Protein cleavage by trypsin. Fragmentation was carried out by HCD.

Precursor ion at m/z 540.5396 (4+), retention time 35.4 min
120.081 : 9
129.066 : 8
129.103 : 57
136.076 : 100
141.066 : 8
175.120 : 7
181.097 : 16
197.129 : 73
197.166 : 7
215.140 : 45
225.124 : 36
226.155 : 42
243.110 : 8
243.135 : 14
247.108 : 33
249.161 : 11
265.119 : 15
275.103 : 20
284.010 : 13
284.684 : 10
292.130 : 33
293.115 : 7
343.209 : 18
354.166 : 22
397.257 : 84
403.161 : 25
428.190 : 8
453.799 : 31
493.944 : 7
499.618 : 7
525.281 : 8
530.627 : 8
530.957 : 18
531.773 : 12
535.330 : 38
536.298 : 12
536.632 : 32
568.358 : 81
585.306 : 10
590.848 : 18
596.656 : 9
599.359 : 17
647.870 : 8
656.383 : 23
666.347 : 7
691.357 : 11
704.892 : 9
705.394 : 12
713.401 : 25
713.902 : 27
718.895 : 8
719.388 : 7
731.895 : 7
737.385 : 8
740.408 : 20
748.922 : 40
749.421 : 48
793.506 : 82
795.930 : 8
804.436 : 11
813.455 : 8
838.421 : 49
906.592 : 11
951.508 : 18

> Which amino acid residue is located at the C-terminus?
Arginine (R).

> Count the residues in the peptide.
Number of residues: 18.

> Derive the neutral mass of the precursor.
2158.129 Da, found by subtracting 1.00728 from the m/z and multiplying the difference by 4.

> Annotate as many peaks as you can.
175.120  y_1 +R
343.209  y_3 +PA
568.358  y_5 +PK
284.684  y_5²⁺
793.506  y_7 +PK
397.257  y_7²⁺
906.592  y_8 +I
453.799  y_8²⁺
535.330  y_9²⁺ +Y
599.359  y_10²⁺ +Q
656.383  y_11²⁺ +N
713.401  y_12²⁺ +N
748.922  y_13²⁺ +A
499.618  y_13³⁺
596.656  y_15³⁺ +YQ
243.135  b_2 +EL
590.848  y_10-NH3²⁺
647.870  y_11-NH3²⁺
704.892  y_12-NH3²⁺
740.408  y_13-NH3²⁺
804.436  y_14-NH3²⁺
225.124  b_2-H2O
354.166  b_3-H2O
215.140  a_2
226.155  internal-PK
243.110  internal-NQ
265.119  internal-EY-CO
275.103  internal-EY-H2O
292.130  internal-YQ
293.115  internal-EY
428.190  internal-QANN
136.076  immonium Y
705.394  y_12-NH3²⁺ 13C
713.902  y_12²⁺ 13C
749.421  y_13²⁺ 13C

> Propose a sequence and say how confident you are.
ELEYQANNQYIPKPKPAR
Confidence: 0.99
Other contenders: none found

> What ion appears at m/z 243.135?
The ion observed at m/z 243.135 is b_2. It represents the first 2 residues (EL), charge 1+.

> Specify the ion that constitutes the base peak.
Peak m/z 136.076 -> immonium Y: the immonium ion of tyrosine.

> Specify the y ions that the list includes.
y1, y3, y5, y7, y8, y9, y10, y11, y12, y13 and y15.